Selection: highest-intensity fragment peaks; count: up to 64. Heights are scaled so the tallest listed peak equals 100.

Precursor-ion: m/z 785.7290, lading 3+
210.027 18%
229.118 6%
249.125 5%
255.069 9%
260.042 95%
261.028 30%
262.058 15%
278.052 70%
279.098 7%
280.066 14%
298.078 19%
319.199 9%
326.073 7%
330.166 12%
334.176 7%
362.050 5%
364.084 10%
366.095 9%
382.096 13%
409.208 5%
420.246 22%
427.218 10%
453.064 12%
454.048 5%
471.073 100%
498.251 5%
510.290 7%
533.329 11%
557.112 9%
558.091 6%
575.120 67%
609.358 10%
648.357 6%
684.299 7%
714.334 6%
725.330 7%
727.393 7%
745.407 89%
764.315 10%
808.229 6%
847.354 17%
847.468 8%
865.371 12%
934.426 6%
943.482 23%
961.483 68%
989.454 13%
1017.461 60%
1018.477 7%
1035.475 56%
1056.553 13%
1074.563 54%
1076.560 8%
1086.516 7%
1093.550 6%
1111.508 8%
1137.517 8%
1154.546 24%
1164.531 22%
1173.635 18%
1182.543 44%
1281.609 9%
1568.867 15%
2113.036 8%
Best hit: AVYDKQNDTFVIDTPDLTATK - secure, 99%
Calculated mass: 2354.1642 Da
Error: +0.4 ppm
Share of listed intensity explained: 44%
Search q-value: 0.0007
Protein: Acyl-coenzyme A oxidase (POX1, P13711)
Position in protein: 204-224
Protein's organism: Saccharomyces cerevisiae
Observed mass: 2354.165 Da
Residues the ladder does not order: A1-Y3, D4-D8, D13-T14, A19-K21
Identified fragments:
210.027 18% "unknown"
229.118 6% "internal-ID"
249.125 5% "internal-TF"
255.069 9% "unknown"
260.042 95% "unknown"
261.028 30% "unknown"
262.058 15% "unknown"
278.052 70% "unknown"
279.098 7% "internal-YD"
280.066 14% "unknown"
298.078 19% "unknown"
319.199 9% "y3"
326.073 7% "unknown"
330.166 12% "internal-IDT"
334.176 7% "b3"
362.050 5% "unknown"
364.084 10% "unknown"
366.095 9% "unknown"
382.096 13% "unknown"
409.208 5% "unknown"
420.246 22% "y4"
427.218 10% "internal-IDTP"
453.064 12% "unknown"
454.048 5% "unknown"
471.073 100% "unknown"
498.251 5% "unknown"
510.290 7% "unknown"
533.329 11% "y5"
557.112 9% "unknown"
558.091 6% "unknown"
575.120 67% "unknown"
609.358 10% "unknown"
648.357 6% "y6"
684.299 7% "unknown"
714.334 6% "unknown"
725.330 7% "unknown"
727.393 7% "y7-H2O"
745.407 89% "y7"
764.315 10% "unknown"
808.229 6% "unknown"
847.354 17% "unknown"
847.468 8% "unknown"
865.371 12% "unknown"
934.426 6% "b8"
943.482 23% "unknown"
961.483 68% "y9"
989.454 13% "unknown"
1017.461 60% "b9-H2O"
1018.477 7% "unknown"
1035.475 56% "b9"
1056.553 13% "y10-H2O"
1074.563 54% "y10"
1076.560 8% "unknown"
1086.516 7% "unknown"
1093.550 6% "unknown"
1111.508 8% "unknown"
1137.517 8% "unknown"
1154.546 24% "a10"
1164.531 22% "b10-H2O"
1173.635 18% "y11"
1182.543 44% "b10"
1281.609 9% "b11"
1568.867 15% "unknown"
2113.036 8% "unknown"

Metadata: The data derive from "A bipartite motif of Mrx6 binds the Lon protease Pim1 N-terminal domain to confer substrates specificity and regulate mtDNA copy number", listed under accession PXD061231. Derived from Saccharomyces cerevisiae. Recorded for this sample: material: mitochondria. The proteins had been digested by trypsin. The instrument in this experiment was impact II. Charge deconvolution was applied to those fragments whose charge was readable.